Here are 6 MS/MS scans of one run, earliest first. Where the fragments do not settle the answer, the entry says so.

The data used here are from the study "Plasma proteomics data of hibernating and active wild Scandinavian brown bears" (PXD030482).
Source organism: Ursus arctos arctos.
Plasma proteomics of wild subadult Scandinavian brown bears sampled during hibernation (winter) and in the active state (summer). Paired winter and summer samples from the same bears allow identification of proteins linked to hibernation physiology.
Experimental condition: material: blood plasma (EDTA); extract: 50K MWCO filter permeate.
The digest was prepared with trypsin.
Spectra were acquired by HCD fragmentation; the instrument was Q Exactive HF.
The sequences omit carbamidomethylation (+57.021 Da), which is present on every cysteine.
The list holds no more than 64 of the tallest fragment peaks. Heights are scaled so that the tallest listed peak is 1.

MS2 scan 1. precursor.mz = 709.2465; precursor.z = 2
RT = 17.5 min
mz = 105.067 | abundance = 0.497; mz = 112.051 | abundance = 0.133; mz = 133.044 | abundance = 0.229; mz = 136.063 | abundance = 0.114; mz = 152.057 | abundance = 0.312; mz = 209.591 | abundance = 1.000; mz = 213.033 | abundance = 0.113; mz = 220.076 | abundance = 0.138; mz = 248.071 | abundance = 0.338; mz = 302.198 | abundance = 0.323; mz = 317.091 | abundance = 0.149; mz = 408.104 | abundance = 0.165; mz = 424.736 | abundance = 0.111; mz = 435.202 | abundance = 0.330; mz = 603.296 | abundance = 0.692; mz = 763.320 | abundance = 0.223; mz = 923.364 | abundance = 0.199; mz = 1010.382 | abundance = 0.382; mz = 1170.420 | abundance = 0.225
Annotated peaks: 435.202 -> y4; 603.296 -> y6; 763.320 -> y7; 923.364 -> y8; 1010.382 -> y9; 1170.420 -> y10; 248.071 -> b2; 408.104 -> b3; 220.076 -> a2; 133.044 -> immonium C(cam)
Leading candidate: SCCSCCPAGCAK
Estimated confidence: 0.98
Formula: C50H84N18O20S5 | Bonds covered: 6 of 11 | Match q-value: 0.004

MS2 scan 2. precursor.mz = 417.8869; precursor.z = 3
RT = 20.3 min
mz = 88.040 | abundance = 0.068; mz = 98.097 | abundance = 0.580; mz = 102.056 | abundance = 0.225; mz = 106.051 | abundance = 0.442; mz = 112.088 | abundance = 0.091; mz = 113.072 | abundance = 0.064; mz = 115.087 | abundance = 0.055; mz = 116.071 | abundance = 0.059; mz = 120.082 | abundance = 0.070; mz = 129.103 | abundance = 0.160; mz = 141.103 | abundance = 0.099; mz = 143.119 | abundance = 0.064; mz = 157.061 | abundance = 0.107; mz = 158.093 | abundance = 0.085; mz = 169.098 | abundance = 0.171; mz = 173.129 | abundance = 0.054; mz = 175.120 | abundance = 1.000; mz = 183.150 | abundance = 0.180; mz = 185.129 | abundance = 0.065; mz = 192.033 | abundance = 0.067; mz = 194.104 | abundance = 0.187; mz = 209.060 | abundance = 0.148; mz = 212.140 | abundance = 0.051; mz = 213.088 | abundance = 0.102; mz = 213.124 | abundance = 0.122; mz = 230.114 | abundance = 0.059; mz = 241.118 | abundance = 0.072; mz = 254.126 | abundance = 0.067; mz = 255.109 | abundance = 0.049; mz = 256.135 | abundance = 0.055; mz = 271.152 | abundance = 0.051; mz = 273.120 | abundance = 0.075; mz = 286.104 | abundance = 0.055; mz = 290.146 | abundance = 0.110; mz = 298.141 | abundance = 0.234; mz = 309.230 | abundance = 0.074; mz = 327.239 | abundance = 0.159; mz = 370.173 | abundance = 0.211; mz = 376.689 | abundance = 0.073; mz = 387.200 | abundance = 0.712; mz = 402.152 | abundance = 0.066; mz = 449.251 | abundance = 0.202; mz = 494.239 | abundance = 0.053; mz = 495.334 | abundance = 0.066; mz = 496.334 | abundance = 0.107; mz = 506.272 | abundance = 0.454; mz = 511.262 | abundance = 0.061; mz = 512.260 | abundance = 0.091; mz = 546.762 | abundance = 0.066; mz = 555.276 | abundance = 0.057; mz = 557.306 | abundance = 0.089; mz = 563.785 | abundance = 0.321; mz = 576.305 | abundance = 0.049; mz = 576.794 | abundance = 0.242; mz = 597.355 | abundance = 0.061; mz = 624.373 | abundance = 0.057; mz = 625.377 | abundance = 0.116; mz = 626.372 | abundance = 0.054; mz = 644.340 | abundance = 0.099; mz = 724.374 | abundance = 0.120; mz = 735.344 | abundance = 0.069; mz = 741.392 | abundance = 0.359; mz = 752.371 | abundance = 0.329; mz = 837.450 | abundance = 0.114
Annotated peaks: 557.306 -> y5; 741.392 -> y7; 449.251 -> y8²⁺; 298.141 -> b3; 511.262 -> b5; 256.135 -> b5²⁺; 129.103 -> y1-H2O; 494.239 -> b5-NH3; 102.056 -> a1; 112.088 -> immonium R-NH3
Leading candidate: EAPGRSPQGPQK
Estimated confidence: 0.85
Formula: C52H86N18O18 | Bonds covered: 4 of 11 | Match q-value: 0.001

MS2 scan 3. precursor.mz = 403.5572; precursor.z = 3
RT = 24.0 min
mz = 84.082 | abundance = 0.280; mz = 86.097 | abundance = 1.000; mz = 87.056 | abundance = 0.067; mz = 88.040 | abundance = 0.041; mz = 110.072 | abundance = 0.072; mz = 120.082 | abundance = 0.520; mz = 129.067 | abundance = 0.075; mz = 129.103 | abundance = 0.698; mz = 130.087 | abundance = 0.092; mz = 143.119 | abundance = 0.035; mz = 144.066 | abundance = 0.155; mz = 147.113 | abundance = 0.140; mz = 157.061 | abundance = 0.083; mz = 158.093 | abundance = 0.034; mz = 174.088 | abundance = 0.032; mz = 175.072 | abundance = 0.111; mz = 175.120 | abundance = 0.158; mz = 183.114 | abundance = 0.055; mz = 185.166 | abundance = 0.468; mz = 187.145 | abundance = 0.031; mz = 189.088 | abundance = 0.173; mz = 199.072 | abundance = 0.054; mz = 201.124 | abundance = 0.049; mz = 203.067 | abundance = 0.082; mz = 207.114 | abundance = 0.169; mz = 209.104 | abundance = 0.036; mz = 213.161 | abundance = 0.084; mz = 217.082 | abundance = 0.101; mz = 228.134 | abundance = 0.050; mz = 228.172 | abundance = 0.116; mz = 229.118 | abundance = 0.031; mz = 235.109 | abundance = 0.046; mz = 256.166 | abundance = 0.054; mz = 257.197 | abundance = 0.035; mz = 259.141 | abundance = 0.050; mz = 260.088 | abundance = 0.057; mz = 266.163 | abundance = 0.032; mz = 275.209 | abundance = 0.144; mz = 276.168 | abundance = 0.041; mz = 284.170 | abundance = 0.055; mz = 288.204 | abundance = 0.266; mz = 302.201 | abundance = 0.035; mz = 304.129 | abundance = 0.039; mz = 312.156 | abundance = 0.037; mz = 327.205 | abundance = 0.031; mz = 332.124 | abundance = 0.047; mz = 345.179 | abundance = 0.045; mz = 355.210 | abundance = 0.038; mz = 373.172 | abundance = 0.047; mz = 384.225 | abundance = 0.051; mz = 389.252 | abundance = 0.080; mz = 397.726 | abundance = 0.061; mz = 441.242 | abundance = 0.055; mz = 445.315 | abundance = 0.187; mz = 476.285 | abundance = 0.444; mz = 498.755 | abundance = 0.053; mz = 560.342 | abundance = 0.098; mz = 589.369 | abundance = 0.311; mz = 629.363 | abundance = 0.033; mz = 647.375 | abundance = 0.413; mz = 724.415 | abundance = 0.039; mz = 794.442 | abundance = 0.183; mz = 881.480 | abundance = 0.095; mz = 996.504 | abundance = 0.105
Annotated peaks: none
Leading candidate: unidentified

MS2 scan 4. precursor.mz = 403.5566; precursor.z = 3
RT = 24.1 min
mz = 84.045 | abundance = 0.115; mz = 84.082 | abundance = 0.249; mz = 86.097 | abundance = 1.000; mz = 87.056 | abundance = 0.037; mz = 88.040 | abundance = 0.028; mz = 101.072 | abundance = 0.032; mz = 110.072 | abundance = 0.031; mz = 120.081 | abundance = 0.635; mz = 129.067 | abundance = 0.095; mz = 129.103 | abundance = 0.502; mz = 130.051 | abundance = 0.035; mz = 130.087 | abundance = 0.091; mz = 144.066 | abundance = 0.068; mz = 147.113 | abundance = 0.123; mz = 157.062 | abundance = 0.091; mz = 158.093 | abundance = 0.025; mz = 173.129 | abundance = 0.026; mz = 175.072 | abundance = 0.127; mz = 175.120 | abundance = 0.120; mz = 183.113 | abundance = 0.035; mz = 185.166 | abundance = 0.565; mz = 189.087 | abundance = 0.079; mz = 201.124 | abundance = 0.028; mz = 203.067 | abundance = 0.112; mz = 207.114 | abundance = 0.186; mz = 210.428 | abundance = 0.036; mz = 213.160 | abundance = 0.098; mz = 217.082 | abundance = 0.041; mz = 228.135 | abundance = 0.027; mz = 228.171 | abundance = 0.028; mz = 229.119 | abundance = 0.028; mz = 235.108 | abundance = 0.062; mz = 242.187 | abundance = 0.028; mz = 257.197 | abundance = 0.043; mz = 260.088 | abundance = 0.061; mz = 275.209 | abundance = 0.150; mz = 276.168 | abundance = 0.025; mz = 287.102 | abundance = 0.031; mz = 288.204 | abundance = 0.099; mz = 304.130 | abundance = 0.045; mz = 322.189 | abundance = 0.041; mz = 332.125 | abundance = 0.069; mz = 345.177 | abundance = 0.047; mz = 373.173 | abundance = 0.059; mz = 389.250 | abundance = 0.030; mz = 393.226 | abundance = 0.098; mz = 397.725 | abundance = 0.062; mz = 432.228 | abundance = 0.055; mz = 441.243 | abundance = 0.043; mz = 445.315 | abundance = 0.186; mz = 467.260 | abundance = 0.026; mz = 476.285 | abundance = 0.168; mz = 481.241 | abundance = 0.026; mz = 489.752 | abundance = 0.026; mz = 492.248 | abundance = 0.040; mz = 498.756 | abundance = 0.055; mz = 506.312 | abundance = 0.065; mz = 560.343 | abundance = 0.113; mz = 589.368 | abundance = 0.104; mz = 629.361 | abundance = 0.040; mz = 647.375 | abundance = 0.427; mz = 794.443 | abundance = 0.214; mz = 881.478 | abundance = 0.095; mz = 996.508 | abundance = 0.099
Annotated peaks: none
Leading candidate: unassigned

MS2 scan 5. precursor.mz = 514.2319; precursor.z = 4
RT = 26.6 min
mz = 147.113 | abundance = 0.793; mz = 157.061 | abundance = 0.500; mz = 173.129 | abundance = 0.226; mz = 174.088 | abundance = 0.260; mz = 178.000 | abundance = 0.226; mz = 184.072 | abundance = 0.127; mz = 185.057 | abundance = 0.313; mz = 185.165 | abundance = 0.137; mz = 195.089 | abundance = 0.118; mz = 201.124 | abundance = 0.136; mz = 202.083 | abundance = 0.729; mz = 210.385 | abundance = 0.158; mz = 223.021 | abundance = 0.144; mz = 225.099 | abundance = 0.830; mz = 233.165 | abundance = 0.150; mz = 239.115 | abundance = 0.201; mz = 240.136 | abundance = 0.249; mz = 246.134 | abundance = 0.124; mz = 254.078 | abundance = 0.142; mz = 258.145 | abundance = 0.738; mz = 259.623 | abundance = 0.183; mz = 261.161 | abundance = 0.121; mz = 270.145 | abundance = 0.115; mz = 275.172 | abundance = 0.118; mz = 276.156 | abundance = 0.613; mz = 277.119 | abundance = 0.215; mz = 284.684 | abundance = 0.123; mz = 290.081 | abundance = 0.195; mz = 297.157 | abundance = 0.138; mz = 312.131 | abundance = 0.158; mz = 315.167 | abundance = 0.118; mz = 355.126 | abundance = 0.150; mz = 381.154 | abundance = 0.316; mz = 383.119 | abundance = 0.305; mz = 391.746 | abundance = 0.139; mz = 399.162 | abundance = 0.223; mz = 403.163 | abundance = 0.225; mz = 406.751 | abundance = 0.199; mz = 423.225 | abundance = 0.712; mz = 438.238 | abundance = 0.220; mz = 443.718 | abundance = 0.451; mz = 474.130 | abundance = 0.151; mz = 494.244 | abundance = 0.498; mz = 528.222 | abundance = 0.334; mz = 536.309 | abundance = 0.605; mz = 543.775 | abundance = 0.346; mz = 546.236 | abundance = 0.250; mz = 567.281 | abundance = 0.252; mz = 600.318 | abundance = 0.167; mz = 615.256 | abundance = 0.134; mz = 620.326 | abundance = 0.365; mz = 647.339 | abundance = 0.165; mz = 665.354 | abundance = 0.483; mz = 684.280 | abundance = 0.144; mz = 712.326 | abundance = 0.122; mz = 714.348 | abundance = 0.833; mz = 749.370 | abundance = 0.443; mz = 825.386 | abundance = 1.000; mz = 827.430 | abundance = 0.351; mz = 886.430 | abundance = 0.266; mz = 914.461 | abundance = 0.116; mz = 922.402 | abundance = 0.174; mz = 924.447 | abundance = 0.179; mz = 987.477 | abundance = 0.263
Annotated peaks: none
Leading candidate: unidentified
Part of the spectrum fits: NSLFEYQK (2+, m/z 514.76): 147.113 -> y1; 202.083 -> b2; 275.172 -> y2; 315.167 -> b3; 438.238 -> y3; 567.281 -> y4; 714.348 -> y5; 827.430 -> y6; 914.461 -> y7

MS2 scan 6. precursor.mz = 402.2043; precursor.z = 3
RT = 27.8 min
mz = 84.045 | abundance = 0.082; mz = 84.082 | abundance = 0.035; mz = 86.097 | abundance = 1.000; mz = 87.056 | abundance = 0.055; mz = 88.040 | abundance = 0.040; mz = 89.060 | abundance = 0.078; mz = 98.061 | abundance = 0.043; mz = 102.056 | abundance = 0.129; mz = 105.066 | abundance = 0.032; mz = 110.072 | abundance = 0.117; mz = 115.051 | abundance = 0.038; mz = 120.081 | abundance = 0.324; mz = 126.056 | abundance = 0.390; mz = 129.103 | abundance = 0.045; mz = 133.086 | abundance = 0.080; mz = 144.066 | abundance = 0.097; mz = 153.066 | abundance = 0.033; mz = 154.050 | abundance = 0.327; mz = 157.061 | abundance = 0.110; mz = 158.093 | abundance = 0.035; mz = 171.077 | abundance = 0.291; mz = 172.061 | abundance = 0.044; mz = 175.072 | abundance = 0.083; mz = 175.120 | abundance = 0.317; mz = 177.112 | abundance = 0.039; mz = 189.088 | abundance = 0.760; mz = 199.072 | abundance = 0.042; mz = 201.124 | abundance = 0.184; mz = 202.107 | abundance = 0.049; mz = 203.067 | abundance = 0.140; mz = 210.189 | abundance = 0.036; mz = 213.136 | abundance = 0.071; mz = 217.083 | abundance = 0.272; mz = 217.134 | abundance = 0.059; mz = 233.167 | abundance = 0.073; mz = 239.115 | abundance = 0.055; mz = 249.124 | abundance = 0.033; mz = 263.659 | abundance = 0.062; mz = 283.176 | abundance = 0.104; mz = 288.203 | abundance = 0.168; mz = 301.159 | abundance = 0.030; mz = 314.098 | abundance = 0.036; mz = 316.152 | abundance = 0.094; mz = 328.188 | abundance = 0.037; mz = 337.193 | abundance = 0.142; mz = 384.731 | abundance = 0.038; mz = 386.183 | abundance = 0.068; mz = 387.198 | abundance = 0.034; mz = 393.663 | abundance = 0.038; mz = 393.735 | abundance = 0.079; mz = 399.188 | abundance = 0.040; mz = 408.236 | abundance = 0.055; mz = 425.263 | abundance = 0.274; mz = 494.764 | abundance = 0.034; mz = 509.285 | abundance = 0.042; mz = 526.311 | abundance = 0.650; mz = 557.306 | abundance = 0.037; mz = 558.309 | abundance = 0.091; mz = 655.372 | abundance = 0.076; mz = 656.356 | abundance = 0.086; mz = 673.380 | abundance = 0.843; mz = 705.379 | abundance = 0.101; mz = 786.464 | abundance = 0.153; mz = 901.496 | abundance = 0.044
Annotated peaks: none
Leading candidate: none found